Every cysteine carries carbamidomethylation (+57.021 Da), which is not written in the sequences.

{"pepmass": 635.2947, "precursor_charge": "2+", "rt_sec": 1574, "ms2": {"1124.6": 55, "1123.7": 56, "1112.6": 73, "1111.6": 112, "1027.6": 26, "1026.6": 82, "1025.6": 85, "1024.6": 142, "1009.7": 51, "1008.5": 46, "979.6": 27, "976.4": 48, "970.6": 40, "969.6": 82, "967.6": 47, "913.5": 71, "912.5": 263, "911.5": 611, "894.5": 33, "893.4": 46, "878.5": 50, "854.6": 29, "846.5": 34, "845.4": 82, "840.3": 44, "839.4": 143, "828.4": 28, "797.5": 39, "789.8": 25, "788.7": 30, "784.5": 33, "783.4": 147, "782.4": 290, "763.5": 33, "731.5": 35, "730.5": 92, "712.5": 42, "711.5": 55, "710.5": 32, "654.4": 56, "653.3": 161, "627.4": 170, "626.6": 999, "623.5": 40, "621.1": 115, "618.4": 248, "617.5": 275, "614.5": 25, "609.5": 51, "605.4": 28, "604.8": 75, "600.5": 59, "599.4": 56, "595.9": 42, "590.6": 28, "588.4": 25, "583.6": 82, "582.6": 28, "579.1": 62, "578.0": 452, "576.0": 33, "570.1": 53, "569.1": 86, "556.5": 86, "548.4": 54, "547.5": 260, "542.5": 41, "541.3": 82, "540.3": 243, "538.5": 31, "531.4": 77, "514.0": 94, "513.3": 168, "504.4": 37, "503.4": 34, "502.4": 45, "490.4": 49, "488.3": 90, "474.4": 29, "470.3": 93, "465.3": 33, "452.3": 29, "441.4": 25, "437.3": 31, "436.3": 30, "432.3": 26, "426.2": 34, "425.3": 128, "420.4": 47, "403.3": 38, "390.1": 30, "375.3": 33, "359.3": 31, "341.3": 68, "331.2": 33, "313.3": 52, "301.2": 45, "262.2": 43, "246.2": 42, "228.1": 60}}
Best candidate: TGSIEEIDYDK
Match probability: 99%
Calculated mass: 1268.5772 Da
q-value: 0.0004
Species: Bacillus subtilis
Observed mass: 1268.575 Da
Ion assignments: 228.1: b3-H2O, 246.2: b3, 262.2: y2, 331.2: a4, 341.3: b4-H2O, 359.3: b4, 425.3: y3, 426.2: y3+i, 470.3: b5-H2O, 488.3: b5, 540.3: y4, 541.3: y4+i, 547.5: y9-H2O^2, 556.5: y9^2, 599.4: b6-H2O, 617.5: b6, 626.6: prec-H2O^2, 653.3: y5, 654.4: y5+i, 730.5: b7, 731.5: b7+i, 782.4: y6, 783.4: y6+i, 845.4: b8, 846.5: b8+i, 893.4: y7-H2O, 911.5: y7, 912.5: y7+i, 1008.5: b9, 1024.6: y8, 1025.6: y8+i, 1111.6: y9, 1112.6: y9+i, 1123.7: b10

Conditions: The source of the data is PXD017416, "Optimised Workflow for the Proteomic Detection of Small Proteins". Source organism: Bacillus subtilis subsp. subtilis str. 168. The sample: strain: 168 trp+; material: cells (intracellular proteins); extract: Lys-C digest; method: LTQ Orbitrap Elite, CID. Peptide fragmentation: CID. Low-resolution MS/MS; allow 0.5 m/z on fragment masses.